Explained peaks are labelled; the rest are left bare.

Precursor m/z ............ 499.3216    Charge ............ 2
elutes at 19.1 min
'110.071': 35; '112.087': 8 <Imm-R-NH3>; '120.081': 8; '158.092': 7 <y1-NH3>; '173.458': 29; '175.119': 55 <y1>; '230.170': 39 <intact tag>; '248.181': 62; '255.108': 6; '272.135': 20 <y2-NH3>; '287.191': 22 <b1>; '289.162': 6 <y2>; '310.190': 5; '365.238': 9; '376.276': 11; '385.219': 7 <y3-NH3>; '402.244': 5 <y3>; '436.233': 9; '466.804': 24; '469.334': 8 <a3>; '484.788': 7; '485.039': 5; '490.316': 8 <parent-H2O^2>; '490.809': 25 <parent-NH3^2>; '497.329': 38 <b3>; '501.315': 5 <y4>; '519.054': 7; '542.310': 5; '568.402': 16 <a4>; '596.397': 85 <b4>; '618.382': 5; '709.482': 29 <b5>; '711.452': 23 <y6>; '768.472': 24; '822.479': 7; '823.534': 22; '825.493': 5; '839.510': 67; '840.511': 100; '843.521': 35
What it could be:
* [TMT6plex]-GPLVINR (0.50)
* [TMT6plex]-GPLVLNR (0.50)
The sequence fits with Ile and with Leu.

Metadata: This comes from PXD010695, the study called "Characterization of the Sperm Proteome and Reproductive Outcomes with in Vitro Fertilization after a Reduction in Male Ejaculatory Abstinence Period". Species: Homo sapiens. Experimental condition: material: sperm from semen; clinical group: normal. Digestion enzyme: trypsin. Fragmentation was carried out by HCD, with Orbitrap Fusion as the instrument.